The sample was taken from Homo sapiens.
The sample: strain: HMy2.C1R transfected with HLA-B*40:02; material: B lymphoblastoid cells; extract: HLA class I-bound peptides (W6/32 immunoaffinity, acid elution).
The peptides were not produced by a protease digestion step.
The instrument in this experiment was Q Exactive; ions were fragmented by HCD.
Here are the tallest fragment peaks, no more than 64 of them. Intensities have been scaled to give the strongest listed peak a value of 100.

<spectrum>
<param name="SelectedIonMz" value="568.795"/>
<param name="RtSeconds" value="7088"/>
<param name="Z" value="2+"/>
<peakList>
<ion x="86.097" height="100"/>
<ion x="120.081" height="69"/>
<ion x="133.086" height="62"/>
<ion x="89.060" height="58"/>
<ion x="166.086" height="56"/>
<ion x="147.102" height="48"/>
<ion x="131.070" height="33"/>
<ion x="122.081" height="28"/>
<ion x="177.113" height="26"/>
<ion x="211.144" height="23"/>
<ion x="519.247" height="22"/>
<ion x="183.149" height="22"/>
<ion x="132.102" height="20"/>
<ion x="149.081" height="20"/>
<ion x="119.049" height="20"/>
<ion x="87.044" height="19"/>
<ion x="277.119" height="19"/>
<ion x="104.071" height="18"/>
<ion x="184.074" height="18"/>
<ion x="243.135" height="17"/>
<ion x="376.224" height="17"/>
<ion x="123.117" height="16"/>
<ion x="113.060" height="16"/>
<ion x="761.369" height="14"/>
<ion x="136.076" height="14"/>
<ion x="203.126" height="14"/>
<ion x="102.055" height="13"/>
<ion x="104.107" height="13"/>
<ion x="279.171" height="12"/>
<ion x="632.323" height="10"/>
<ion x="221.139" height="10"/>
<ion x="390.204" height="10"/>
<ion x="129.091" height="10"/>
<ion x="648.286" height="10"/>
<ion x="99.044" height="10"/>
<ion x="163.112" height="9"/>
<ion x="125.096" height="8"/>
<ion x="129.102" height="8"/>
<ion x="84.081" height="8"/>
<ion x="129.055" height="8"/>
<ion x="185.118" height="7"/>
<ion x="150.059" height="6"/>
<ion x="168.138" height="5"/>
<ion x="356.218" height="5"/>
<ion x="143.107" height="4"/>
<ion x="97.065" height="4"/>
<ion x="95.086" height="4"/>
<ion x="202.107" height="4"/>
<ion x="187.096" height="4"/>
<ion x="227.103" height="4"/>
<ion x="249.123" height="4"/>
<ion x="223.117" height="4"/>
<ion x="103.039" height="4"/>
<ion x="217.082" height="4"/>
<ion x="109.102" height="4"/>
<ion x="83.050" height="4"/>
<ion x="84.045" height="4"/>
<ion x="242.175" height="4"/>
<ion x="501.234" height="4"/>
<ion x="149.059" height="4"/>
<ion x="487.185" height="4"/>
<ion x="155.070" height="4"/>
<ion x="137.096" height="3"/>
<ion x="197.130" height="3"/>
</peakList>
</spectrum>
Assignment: FEIEIEPLF
P(correct): 90%
Other contenders: FEIEIEPIF (5%)
The I/L forms fit the peaks equally well.
Calculated monoisotopic mass: 1135.5801 Da
Explained intensity: 35%
Residues the ladder does not order: F1-E2
Peak assignments (top candidate):
immonium E-H2O 84.045
immonium L/I 86.097
immonium E 102.055
immonium F 120.081
y1 166.086
a2 249.123
b2 277.119
y2 279.171
IEI internal 356.218
y3 376.224
b3 390.204
b4-H2O 501.234
b4 519.247
b5 632.323
b6 761.369